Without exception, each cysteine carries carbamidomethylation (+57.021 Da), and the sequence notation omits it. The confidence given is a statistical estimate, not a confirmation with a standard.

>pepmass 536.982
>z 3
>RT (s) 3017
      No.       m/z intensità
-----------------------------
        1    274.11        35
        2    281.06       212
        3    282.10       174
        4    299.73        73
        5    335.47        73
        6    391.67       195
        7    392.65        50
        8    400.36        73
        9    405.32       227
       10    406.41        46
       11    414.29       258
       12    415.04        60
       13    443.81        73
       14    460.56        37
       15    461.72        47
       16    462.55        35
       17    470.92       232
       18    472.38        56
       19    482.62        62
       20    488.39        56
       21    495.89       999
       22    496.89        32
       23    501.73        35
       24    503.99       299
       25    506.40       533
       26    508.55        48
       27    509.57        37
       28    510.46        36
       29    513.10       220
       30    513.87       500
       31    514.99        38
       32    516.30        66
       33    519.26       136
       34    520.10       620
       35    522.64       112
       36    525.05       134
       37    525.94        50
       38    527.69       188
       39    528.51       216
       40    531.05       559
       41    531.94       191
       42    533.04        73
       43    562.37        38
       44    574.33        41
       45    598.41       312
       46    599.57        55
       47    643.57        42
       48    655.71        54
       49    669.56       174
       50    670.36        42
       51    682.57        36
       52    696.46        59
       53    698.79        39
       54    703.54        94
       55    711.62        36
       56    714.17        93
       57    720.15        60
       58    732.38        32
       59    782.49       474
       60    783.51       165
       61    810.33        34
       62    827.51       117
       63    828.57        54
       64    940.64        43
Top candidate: AVDNVNTIIAPALIGK
Match probability: 90%
Alternatives: none found
PTMs: none; Chemical formula: C72H125N19O22; Monoisotopic mass: 1607.9247 Da; Explained intensity: 41%
Peak labels:
- 598.41: y6
- 669.56: y7
- 782.49: y8
- 391.67: y8 2+
- 720.15: y14 2+
- 400.36: b4
- 714.17: b7
- 827.51: b8
- 414.29: b8 2+
- 940.64: b9
- 470.92: b9 2+
- 506.40: b10 2+
- 703.54: b14 2+
- 696.46: b7-H2O
- 405.32: b8-H2O 2+
- 531.05: precursor-H2O 3+
- 599.57: y6 isotope
- 670.36: y7 isotope
- 783.51: y8 isotope
- 828.57: b8 isotope

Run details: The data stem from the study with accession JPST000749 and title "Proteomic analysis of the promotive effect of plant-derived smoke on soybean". Sample details: organism: Glycine max (soybean). The protease here was trypsin. Instrument: LTQ Orbitrap. Expect fragment mass errors of up to 0.5 m/z.